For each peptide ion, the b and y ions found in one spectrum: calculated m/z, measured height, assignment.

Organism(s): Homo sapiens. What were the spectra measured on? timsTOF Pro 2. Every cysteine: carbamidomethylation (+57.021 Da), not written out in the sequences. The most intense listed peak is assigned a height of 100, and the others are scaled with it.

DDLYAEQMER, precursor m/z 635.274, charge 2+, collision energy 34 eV
(304.162,21%) "y2"
(344.145,79%) "b3"
(435.202,22%) "y3"
(563.261,85%) "y4"
(692.303,46%) "y5"
(707.288,37%) "b6"
(763.340,100%) "y6"
(926.404,53%) "y7"
(1039.488,15%) "y8"

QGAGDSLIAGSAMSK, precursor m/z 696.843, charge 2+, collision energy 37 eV
(365.185,43%) "y3"
(429.173,60%) "b5"
(523.254,28%) "y5"
(580.276,100%) "y6"
(629.289,17%) "b7"
(651.313,53%) "y7"
(742.373,32%) "b8"
(764.397,42%) "y8"
(877.481,28%) "y9"
(964.513,33%) "y10"
(1079.540,36%) "y11"
(1136.562,11%) "y12"

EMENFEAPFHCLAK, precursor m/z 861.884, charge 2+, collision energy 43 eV
(390.133,14%) "b3"
(491.265,41%) "y4"
(651.244,100%) "b5"
(872.445,55%) "y7"
(943.482,57%) "y8"
(1072.524,20%) "y9"
(1333.636,85%) "y11"

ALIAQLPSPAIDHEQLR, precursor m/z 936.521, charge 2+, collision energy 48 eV
(298.213,39%) "b3"
(497.308,100%) "b5"
(545.304,48%) "y4"
(610.392,27%) "b6"
(682.363,45%) "y5"
(707.445,27%) "b7"
(797.390,55%) "y6"
(910.474,19%) "y7"
(1078.564,20%) "y9"
(1165.596,45%) "y10"
(1262.649,66%) "y11"
(1375.733,37%) "y12"